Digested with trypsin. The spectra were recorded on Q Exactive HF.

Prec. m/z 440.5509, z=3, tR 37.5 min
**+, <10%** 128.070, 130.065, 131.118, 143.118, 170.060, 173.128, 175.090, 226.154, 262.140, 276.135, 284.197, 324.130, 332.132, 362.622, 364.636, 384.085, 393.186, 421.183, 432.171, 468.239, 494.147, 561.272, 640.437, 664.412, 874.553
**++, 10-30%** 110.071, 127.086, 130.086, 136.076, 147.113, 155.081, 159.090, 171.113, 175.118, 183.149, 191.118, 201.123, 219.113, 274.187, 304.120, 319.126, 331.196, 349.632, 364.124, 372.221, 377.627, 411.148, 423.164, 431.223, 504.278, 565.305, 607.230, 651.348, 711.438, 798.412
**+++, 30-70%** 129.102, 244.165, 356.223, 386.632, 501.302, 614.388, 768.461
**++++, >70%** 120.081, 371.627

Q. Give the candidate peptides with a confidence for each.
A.
  TPDAHFFTEVR (prob. 99%)

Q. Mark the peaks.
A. 120.081 -> Imm-F | 110.071 -> Imm-H | 798.412 -> y6 | 651.348 -> y5 | 274.187 -> y2 | 504.278 -> y4 | 175.118 -> y1 | 171.113 -> a2 | 324.130 -> internal-DAH | 561.272 -> y9(2+) | 468.239 -> y7(2+) | 421.183 -> internal-PDAH

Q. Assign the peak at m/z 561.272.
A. m/z 561.272 is due to y9(2+), that is, the last 9 residues (DAHFFTEVR), charge 2+.